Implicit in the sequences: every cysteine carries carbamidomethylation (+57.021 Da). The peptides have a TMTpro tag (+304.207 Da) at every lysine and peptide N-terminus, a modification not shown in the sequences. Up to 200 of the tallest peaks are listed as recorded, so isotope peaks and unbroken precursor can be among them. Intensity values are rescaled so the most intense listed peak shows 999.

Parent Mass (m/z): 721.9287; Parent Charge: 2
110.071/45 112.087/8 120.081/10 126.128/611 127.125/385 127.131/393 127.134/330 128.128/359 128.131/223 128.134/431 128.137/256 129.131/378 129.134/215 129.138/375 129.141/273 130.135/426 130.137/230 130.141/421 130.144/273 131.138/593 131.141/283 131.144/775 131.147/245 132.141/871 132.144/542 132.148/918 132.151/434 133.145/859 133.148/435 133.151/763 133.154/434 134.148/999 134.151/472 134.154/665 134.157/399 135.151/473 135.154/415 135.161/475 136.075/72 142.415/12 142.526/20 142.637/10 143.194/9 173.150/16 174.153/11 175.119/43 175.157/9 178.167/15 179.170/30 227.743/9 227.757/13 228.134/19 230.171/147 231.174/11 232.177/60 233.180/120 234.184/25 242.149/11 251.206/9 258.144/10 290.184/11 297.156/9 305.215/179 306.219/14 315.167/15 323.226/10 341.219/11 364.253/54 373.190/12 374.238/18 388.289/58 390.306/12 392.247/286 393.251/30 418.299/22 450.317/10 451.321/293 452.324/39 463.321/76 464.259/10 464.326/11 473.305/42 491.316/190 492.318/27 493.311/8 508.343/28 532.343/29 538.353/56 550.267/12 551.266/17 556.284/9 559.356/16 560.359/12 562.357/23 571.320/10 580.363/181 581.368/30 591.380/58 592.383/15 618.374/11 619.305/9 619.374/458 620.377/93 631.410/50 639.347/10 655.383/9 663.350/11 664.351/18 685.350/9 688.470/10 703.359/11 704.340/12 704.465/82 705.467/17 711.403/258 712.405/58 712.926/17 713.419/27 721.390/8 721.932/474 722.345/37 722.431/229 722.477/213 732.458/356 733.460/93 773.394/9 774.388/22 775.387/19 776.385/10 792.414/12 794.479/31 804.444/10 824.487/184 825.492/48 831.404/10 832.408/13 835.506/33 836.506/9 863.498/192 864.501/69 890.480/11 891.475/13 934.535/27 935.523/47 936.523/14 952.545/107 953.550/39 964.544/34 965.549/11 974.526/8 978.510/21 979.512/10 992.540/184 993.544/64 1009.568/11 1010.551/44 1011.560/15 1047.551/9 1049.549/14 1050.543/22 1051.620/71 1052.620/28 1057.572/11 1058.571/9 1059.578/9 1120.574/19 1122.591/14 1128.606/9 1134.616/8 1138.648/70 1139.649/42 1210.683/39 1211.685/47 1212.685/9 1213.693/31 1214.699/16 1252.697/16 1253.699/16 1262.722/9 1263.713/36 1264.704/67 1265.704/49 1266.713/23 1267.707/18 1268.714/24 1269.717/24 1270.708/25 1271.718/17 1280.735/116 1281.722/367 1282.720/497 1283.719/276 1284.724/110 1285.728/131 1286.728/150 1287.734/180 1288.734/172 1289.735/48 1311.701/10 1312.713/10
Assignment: SVQLMEK
P(correct): 0.99
Next best: none close
Molecular formula: C51[13C]14H113N11[15N]4O18S
Matched intensity: 83%
Protein: Complement C3 (C3, Q2UVX4)
Position in protein: 670-676
Neutral mass: 1441.843 Da
Residues the ladder does not order: none
Assignments:
126.128,reporter
127.125,reporter
127.131,reporter
127.134,reporter
128.128,reporter
128.131,reporter
128.134,reporter
128.137,reporter
129.131,reporter
129.134,reporter
129.138,reporter
129.141,reporter
130.135,reporter
130.137,reporter
130.141,reporter
130.144,reporter
131.138,reporter
131.141,reporter
131.144,reporter
131.147,reporter
132.141,reporter
132.144,reporter
132.148,reporter
132.151,reporter
133.145,reporter
133.148,reporter
133.151,reporter
133.154,reporter
134.148,reporter
134.151,reporter
134.154,reporter
134.157,reporter
135.151,reporter
135.154,reporter
135.161,reporter
228.134,internal-VQ
242.149,internal-QL
305.215,cleaved tag
306.219,cleaved tag iso1
341.219,internal-VQL
364.253,a1
373.190,internal-QLM
392.247,b1
393.251,b1 iso1
451.321,y1
452.324,y1 iso1
463.321,a2
464.326,a2 iso1
473.305,b2-H2O
491.316,b2
492.318,b2 iso1
562.357,y2-H2O
580.363,y2
581.368,y2 iso1
591.380,a3
592.383,a3 iso1
619.374,b3
620.377,b3 iso1
704.465,a4
705.467,a4 iso1
711.403,y3
712.405,y3 iso1
712.926,precursor-H2O++
713.419,precursor-NH3++
721.932,precursor++
722.431,precursor++ iso1
732.458,b4
733.460,b4 iso1
824.487,y4
825.492,y4 iso1
835.506,a5
836.506,a5 iso1
863.498,b5
864.501,b5 iso1
934.535,y5-H2O
935.523,y5-NH3
936.523,y5-NH3 iso1
952.545,y5
953.550,y5 iso1
964.544,a6
965.549,a6 iso1
974.526,b6-H2O
992.540,b6
993.544,b6 iso1
1051.620,y6
1052.620,y6 iso1

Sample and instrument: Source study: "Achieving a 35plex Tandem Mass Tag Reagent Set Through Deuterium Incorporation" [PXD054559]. Taxonomy: Homo sapiens. The digest was prepared with trypsin. Method used for fragmentation: HCD.